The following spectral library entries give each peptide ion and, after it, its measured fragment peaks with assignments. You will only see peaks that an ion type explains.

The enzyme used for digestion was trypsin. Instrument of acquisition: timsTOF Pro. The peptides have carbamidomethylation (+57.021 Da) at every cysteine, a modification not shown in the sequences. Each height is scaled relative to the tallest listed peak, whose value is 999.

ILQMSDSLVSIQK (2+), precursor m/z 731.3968
227.174	220 [b2]
355.228	574 [b3]
388.252	215 [y3]
458.268	236 [y4-NH3]
475.278	688 [y4]
574.346	364 [y5]
609.311	755 [y11-H2O^2]
722.875	251 [precursor-NH3^2]
774.467	227 [y7]
889.482	459 [y8]
970.460	267 [b9-NH3]
976.518	955 [y9]
1107.562	999 [y10]
1235.604	312 [y11]
Estimated confidence: 99%